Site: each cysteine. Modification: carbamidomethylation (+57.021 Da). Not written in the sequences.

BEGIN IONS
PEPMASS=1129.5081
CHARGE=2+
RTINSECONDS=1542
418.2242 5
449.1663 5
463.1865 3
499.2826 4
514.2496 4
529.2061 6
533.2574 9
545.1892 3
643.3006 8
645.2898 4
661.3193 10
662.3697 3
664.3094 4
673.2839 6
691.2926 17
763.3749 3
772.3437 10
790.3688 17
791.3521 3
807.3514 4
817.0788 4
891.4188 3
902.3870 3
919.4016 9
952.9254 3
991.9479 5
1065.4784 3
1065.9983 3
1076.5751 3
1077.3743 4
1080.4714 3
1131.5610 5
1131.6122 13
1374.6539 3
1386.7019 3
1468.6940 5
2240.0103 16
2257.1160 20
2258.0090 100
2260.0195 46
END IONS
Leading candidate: EFGEDLVEQNSSYVQDSPSK [90%]
Modifications: none
Molecular formula: C96H144N24O39
Calculated mass: 2257.0023 Da
Error: -0.3 ppm
Matched intensity: 53%
Backbone bonds with an ion: 7 of 19
From protein: mRNA cap guanine-N(7) methyltransferase (Rnmt, Q9D0L8)
Residues: 48-67
Protein's organism: Mus musculus
What each peak is: y(4) = 418.22, FGED internal = 449.17, b(4) = 463.19, y(5) = 533.26, y(6)-H2O = 643.30, y(6) = 661.32, b(6)-H2O = 673.28, b(6) = 691.29, b(7)-H2O = 772.34, b(7) = 790.37, b(8) = 919.40, y(10)-NH3 = 1080.47, prec = 2258.01

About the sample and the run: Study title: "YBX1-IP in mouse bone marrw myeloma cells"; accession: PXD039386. Origin (species): Mus musculus. The sample: material: bone marrow myeloma cells; treatment: immunoprecipitation with anti-YBX1 antibody; extract: YBX1 immunoprecipitate, in-gel trypsin digest. The digesting enzyme was trypsin. The instrument was Q Exactive HF, and the fragmentation method was CID.